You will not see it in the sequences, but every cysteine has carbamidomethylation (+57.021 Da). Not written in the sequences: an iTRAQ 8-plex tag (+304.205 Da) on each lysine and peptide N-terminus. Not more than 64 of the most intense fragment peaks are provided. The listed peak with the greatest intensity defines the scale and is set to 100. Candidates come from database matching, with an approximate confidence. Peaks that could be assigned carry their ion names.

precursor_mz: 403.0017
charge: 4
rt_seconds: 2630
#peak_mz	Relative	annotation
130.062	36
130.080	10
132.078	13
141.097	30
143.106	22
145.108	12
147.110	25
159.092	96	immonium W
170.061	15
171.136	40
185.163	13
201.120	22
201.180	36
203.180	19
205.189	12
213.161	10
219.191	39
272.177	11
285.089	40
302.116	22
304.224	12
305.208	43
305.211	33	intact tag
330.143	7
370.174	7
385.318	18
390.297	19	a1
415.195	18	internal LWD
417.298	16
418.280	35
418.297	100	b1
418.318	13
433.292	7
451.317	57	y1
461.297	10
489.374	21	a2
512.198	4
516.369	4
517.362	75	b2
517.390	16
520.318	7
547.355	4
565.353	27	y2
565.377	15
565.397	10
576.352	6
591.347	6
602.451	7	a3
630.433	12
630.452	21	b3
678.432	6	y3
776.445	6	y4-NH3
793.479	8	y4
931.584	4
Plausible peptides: {"LVLWDINK": "confident"}
Modifications: only the fixed ones
Formula: C62[13C]14H125N17[15N]2O18
Share of listed intensity explained: 42%
Backbone bonds with an ion: 7 of 7
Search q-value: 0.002
Neutral mass: 1607.978 Da
Residues whose order the peaks leave open: none

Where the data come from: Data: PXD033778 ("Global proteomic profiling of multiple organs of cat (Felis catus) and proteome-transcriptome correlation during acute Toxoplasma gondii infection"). Species: Felis catus. The sample: time: 7 days post-infection. Proteolysis was carried out with trypsin. MS/MS acquired on TripleTOF 5600.